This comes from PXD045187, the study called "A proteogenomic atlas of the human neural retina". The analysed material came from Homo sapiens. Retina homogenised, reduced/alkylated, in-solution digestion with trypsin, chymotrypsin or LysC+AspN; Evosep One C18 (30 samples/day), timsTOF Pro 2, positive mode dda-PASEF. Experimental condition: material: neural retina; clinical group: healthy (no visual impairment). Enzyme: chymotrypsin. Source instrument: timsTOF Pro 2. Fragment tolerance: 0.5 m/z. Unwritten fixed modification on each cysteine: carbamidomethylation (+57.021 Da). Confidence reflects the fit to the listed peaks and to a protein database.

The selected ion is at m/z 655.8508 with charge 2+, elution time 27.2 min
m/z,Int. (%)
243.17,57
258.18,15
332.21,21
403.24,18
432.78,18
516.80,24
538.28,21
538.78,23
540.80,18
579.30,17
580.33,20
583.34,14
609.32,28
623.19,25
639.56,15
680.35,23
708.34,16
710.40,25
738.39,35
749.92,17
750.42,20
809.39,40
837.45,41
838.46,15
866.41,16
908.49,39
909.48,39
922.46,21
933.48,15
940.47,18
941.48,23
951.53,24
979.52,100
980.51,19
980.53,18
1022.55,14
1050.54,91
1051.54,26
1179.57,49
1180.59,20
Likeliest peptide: GTVLTEHVAAAEL
P(correct): 99%
Modified residues: none | Elemental formula: C57H95N15O20 | Calculated monoisotopic mass: 1309.6878 Da | Precursor mass error: -0.6 ppm | Explained intensity: 60% | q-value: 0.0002 | From protein: 5-hydroxymethyl-dUMP N-hydrolase (DNPH1, O43598) | Residues: 50-62 | Precursor neutral mass: 1309.687 Da
Fragment assignments: 332.21 -> y3; 403.24 -> y4; 710.40 -> y7; 940.47 -> y9; 258.18 -> b3; 738.39 -> b7; 837.45 -> b8; 908.49 -> b9; 979.52 -> b10; 1050.54 -> b11; 1179.57 -> b12; 243.17 -> y2-18; 922.46 -> y9-18; 583.34 -> b6-18; 951.53 -> a10; 1022.55 -> a11; 838.46 -> b8 13C; 980.51 -> b10 13C; 1051.54 -> b11 13C; 1180.59 -> b12 13C